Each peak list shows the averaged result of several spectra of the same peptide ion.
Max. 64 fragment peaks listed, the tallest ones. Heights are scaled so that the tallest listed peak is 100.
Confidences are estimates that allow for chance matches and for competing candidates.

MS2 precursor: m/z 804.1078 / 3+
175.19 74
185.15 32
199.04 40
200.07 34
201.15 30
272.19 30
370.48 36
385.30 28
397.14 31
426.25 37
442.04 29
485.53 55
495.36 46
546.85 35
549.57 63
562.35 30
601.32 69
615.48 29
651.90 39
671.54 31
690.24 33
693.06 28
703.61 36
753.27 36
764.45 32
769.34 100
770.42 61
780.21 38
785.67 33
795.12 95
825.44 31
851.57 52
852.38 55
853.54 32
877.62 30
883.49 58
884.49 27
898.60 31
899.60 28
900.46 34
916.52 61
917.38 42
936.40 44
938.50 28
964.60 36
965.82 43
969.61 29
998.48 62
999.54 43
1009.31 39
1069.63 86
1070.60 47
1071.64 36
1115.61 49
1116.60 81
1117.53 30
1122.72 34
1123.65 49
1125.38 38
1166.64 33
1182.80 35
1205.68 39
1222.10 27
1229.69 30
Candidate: TPLYGILGTAQLLADNPALNAQR, 0.90
Modified residues: none
Chemical formula: C107H176N30O33
Monoisotopic mass: 2409.3016 Da
Share of listed intensity explained: 35%
Bond coverage: 9 of 22
Assigned peaks: 175.19 (y1); 601.32 (y5); 769.34 (y7); 385.30 (y7(2+)); 883.49 (y8); 998.48 (y9); 1069.63 (y10); 199.04 (b2); 916.52 (b9); 1115.61 (b11); 671.54 (b13(2+)); 764.45 (b15(2+)); 969.61 (b10-H2O); 770.42 (y7 M+1); 884.49 (y8 M+1); 917.38 (b9 M+1); 999.54 (y9 M+1); 1070.60 (y10 M+1)

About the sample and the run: Sample: Escherichia coli. Which fragmentation method? HCD. Fragments were measured at unit resolution, so match them within 0.5 m/z.